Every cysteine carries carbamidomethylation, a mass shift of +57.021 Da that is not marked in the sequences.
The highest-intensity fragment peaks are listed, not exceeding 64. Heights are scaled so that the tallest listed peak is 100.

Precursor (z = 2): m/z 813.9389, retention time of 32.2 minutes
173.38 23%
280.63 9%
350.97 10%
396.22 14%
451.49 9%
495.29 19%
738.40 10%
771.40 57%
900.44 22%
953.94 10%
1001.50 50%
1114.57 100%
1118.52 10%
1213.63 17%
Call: IVNSVITQ(deam)PIDVGDR [0.90]
Modified residues: deamidation on Q8
Formula: C70H119N19O25
Mass error: +0.5 ppm
Share of listed intensity explained: 77%
From protein: Cyclic di-GMP phosphodiesterase Gmr (gmr5, A0A0D8FU03)
Precursor neutral mass: 1625.863 Da
Ions assigned:
173.38 23% ?
280.63 9% ?
350.97 10% ?
396.22 14% b(4)-H2O
451.49 9% ?
495.29 19% b(5)-H2O
738.40 10% ?
771.40 57% y(7)
900.44 22% y(8)
953.94 10% ?
1001.50 50% y(9)
1114.57 100% y(10)
1118.52 10% ?
1213.63 17% y(11)

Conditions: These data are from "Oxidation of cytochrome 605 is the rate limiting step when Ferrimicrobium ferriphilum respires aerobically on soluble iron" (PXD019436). Organism: Ferrimicrobium acidiphilum DSM 19497. Conditions of this sample: strain: DSM 19497; material: cells. Protein cleavage by trypsin. Run on Orbitrap Fusion, fragmented with HCD.